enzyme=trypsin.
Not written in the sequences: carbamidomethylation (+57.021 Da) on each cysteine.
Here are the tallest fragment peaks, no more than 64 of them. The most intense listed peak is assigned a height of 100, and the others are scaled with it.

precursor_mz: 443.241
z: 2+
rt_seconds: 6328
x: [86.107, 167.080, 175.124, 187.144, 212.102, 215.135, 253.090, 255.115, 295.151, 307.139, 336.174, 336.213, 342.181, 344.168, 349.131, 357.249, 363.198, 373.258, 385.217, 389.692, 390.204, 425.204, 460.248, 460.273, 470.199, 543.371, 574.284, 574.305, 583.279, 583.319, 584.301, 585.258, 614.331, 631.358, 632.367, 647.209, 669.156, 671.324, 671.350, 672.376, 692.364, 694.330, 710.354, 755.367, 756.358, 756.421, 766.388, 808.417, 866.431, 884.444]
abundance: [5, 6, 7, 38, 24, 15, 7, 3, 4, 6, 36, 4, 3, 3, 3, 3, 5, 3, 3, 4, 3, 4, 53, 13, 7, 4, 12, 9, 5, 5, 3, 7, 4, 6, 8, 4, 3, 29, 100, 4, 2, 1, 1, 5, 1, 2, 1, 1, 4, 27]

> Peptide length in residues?
Its length is 8 residues.

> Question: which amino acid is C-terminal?
Arginine (R).

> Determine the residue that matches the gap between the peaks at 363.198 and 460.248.
The gap comes to 97.050. The residue that fits is proline (P), residue mass 97.053.

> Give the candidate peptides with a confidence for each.
1) TIPNPSTR: strong

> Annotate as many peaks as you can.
{"a2": 187.144, "internal PN": 212.102, "b2": 215.135, "y6++": 336.174, "y3": 363.198, "y4": 460.248, "y5": 574.284, "y6": 671.350, "b7-NH3": 694.330}